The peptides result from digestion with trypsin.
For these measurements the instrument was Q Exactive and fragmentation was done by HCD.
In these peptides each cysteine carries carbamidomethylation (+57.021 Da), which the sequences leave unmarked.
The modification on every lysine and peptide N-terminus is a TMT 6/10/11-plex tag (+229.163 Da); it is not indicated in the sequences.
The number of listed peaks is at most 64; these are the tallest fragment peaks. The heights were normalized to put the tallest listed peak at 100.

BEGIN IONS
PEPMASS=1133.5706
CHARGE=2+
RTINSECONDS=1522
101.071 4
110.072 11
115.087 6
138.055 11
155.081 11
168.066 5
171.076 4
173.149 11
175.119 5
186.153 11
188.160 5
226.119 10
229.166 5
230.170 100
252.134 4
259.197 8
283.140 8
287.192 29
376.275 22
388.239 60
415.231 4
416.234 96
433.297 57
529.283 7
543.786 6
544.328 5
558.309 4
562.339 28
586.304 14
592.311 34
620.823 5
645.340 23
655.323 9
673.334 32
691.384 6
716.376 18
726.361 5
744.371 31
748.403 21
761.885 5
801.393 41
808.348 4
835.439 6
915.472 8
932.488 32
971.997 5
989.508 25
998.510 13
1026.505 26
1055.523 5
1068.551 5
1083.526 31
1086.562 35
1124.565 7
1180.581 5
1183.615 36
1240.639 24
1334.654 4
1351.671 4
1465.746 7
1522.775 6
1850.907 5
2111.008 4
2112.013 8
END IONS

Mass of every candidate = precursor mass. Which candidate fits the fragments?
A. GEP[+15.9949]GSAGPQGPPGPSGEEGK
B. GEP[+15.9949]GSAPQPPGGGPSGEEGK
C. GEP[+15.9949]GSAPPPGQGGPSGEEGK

(A)
In terms of matched b and y ions, the counts are 28 for A, 18 for B and 18 for C.

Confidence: fairly high, 90%
Annotated peaks: 101.071 (imm. Q); 155.081 (internal GP); 171.076 (internal P[+15.9949]G); 226.119 (internal PQ); 230.170 (intact tag); 252.134 (internal GPP); 259.197 (a(1)); 283.140 (internal GPQ); 287.192 (b(1)); 376.275 (y(1)); 388.239 (a(2)); 416.234 (b(2)); 433.297 (y(2)); 529.283 (b(3)); 544.328 (y(3)-H2O); 558.309 (a(4)); 562.339 (y(3)); 586.304 (b(4)); 592.311 (y(10)++); 620.823 (y(11)++); 645.340 (a(5)); 655.323 (b(5)-H2O); 673.334 (b(5)); 691.384 (y(4)); 716.376 (a(6)); 726.361 (b(6)-H2O); 744.371 (b(6)); 748.403 (y(5)); 761.885 (y(14)++); 801.393 (b(7)); 835.439 (y(6)); 932.488 (y(7)); 989.508 (y(8)); 998.510 (a(9)); 1026.505 (b(9)); 1068.551 (y(9)-H2O); 1083.526 (b(10)); 1086.562 (y(9)); 1124.565 (parent-H2O++); 1180.581 (b(11)); 1183.615 (y(10)); 1240.639 (y(11)); 1334.654 (b(13)); 1351.671 (y(12)-NH3); 1465.746 (y(13)); 1522.775 (y(14)); 1850.907 (y(18))